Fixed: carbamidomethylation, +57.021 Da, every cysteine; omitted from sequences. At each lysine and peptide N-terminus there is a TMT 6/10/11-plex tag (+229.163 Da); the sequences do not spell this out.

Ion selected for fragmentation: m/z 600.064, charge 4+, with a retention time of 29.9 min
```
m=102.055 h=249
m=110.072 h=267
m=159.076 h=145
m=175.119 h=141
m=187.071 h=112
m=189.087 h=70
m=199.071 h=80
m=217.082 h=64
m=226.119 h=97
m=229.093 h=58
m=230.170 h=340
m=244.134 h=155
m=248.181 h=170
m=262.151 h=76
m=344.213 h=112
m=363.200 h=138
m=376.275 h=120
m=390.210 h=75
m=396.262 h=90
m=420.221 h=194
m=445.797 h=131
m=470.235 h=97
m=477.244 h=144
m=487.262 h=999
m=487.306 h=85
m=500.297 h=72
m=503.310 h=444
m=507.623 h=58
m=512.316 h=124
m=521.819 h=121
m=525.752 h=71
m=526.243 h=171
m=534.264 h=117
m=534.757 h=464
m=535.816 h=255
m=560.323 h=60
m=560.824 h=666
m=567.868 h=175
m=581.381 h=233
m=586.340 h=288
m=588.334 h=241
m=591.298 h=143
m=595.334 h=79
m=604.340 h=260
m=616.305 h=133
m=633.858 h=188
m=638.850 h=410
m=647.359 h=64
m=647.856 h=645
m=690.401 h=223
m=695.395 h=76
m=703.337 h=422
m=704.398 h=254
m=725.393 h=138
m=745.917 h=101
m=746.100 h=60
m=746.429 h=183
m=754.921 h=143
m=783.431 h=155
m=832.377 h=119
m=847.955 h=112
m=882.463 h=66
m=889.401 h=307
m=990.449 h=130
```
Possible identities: {"GFKVDN(deam)SSLTGESEPQSR": "98%"}
Modifications: deamidation on N6 | Theoretical neutral mass: 2396.2225 Da | Matched intensity: 61% | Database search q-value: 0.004 | Source protein: Sodium/potassium-transporting ATPase subunit alpha (R4VGQ9) | Location: 224-241 | Precursor neutral mass: 2396.227 Da | Residues the ladder does not order: G1-K3
Peak identities: 102.055 (Imm-E), 159.076 (int TG), 175.119 (y(1)), 187.071 (int GE), 189.087 (int ES-CO), 199.071 (int ES-H2O), 217.082 (int ES), 226.119 (int PQ), 230.170 (cleaved tag), 244.134 (y(4)++), 262.151 (y(2)), 390.210 (y(3)), 396.262 (b(3)++), 445.797 (b(4)++), 470.235 (y(4)-NH3), 487.262 (y(4)), 503.310 (b(5)++), 560.824 (b(6)++), 595.334 (b(7)-H2O++), 604.340 (b(7)++), 616.305 (y(5)), 638.850 (b(8)-H2O++), 647.856 (b(8)++), 695.395 (b(9)-H2O++), 703.337 (y(6)), 704.398 (b(9)++), 745.917 (b(10)-H2O++), 754.921 (b(10)++), 783.431 (b(11)++), 832.377 (y(7)), 847.955 (b(12)++), 882.463 (b(13)-H2O++), 889.401 (y(8)), 990.449 (y(9))

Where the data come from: In terms of species, the sample is from Eriocheir sinensis. Sample conditions: material: androgenic gland. The digesting enzyme was trypsin. Acquisition details: instrument Q Exactive HF, fragmentation HCD.